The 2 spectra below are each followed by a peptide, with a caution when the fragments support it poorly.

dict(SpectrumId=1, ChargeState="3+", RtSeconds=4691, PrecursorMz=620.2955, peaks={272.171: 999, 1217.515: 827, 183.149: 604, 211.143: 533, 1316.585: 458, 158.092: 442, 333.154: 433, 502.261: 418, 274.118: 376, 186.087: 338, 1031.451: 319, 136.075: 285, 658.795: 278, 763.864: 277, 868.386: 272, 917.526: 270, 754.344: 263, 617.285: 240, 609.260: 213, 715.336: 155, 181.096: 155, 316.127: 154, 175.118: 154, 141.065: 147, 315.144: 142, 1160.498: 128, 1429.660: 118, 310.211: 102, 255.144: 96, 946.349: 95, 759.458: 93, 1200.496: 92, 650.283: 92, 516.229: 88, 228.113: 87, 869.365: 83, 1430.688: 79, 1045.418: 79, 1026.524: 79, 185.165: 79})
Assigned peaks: 136.075 [Imm-Y] | 158.092 [a2] | 175.118 [y1] | 183.149 [int. PL-CO] | 186.087 [b2] | 211.143 [int. PL] | 255.144 [y2-NH3] | 272.171 [y2] | 310.211 [int. PLV] | 315.144 [b3-H2O] | 316.127 [b3-NH3] | 333.154 [b3] | 502.261 [y4] | 516.229 [y8 2+] | 609.260 [y10 2+] | 617.285 [y5] | 650.283 [y11-NH3 2+] | 658.795 [y11 2+] | 715.336 [y12 2+] | 754.344 [y6] | 763.864 [y13 2+] | 868.386 [y7] | 1031.451 [y8] | 1160.498 [y9] | 1200.496 [y10-NH3] | 1217.515 [y10] | 1316.585 [y11] | 1429.660 [y12]
Interpretation: NAFPLVGEYNHDTEPR
Chance of being right: 75%
Not ruled out: another sequence or form (25%)

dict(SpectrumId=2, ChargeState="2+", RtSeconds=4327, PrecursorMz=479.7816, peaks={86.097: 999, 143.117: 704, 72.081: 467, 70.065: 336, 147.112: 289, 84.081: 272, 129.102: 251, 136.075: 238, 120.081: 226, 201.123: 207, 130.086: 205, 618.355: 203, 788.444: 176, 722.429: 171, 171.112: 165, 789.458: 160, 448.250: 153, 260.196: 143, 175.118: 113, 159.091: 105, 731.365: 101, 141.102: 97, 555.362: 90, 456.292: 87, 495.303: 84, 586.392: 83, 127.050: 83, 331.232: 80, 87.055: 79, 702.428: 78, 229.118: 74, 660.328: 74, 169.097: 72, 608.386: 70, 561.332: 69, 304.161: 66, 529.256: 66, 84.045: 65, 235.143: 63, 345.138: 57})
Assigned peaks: 72.081 [Imm-V] | 84.081 [Imm-K-NH3] | 86.097 [Imm-L/I] | 129.102 [y1-H2O] | 130.086 [y1-NH3] | 143.117 [a2] | 147.112 [y1] | 171.112 [b2] | 260.196 [y2] | 331.232 [y3] | 345.138 [int. SDAA] | 586.392 [y6] | 788.444 [y8]
Interpretation: AVSDAALALK
Chance of being right: 75%
Not ruled out: another sequence or form (25%)

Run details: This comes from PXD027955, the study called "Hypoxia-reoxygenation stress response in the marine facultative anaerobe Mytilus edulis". Sampled organism(s): Mytilus edulis. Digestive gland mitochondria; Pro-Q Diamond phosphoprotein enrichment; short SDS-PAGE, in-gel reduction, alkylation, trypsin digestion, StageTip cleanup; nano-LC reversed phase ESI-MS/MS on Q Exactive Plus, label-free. Recorded for this sample: material: digestive gland mitochondria; extract: phosphoprotein enrichment; treatment: hypoxia-reoxygenation (10 min anoxia, 15 min reoxygenation). enzyme=trypsin.